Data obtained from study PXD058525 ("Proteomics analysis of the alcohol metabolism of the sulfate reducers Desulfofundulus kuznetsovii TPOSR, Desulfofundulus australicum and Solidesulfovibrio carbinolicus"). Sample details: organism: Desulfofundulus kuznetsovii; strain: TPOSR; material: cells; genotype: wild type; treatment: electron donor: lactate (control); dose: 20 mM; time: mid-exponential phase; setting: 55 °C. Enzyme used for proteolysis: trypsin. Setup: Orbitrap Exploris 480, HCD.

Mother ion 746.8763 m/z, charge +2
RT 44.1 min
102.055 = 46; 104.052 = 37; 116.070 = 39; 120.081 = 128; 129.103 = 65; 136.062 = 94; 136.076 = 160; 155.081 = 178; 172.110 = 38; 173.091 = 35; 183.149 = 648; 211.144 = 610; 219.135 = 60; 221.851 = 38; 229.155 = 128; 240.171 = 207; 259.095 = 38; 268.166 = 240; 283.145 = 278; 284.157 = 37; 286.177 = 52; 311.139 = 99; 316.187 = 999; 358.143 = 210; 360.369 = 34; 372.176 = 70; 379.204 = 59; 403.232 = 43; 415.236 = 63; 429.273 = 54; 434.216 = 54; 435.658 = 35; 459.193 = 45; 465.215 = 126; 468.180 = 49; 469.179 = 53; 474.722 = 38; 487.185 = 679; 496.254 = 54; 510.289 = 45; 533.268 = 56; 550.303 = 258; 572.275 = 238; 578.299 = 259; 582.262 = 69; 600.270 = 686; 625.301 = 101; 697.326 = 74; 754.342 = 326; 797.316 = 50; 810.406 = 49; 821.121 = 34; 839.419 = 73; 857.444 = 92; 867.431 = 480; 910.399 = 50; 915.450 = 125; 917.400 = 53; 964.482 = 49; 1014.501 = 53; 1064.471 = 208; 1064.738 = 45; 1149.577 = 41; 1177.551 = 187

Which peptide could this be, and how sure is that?
1) FYPGIPMEEIPIS - almost certain

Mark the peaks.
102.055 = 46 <immonium E>; 104.052 = 37 <immonium M>; 116.070 = 39 <unknown>; 120.081 = 128 <immonium F>; 129.103 = 65 <unknown>; 136.062 = 94 <unknown>; 136.076 = 160 <immonium Y>; 155.081 = 178 <unknown>; 172.110 = 38 <unknown>; 173.091 = 35 <unknown>; 183.149 = 648 <unknown>; 211.144 = 610 <unknown>; 219.135 = 60 <y2>; 221.851 = 38 <unknown>; 229.155 = 128 <unknown>; 240.171 = 207 <unknown>; 259.095 = 38 <unknown>; 268.166 = 240 <internal PGI>; 283.145 = 278 <a2>; 284.157 = 37 <unknown>; 286.177 = 52 <unknown>; 311.139 = 99 <b2>; 316.187 = 999 <y3>; 358.143 = 210 <internal PME>; 360.369 = 34 <unknown>; 372.176 = 70 <internal EEI>; 379.204 = 59 <unknown>; 403.232 = 43 <unknown>; 415.236 = 63 <unknown>; 429.273 = 54 <y4>; 434.216 = 54 <unknown>; 435.658 = 35 <unknown>; 459.193 = 45 <unknown>; 465.215 = 126 <b4>; 468.180 = 49 <unknown>; 469.179 = 53 <unknown>; 474.722 = 38 <unknown>; 487.185 = 679 <internal PMEE>; 496.254 = 54 <unknown>; 510.289 = 45 <unknown>; 533.268 = 56 <unknown>; 550.303 = 258 <a5>; 572.275 = 238 <unknown>; 578.299 = 259 <b5>; 582.262 = 69 <unknown>; 600.270 = 686 <internal PMEEI>; 625.301 = 101 <internal PGIPME>; 697.326 = 74 <internal PMEEIP>; 754.342 = 326 <unknown>; 797.316 = 50 <unknown>; 810.406 = 49 <unknown>; 821.121 = 34 <unknown>; 839.419 = 73 <unknown>; 857.444 = 92 <unknown>; 867.431 = 480 <unknown>; 910.399 = 50 <unknown>; 915.450 = 125 <y8>; 917.400 = 53 <unknown>; 964.482 = 49 <unknown>; 1014.501 = 53 <unknown>; 1064.471 = 208 <b9>; 1064.738 = 45 <unknown>; 1149.577 = 41 <unknown>; 1177.551 = 187 <b10>

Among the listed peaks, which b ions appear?
b2, b4, b5, b9 and b10.

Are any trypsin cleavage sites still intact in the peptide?
No, none.

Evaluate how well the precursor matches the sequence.
Using the theoretical m/z of 746.8733, one obtains an error of +4.1 ppm.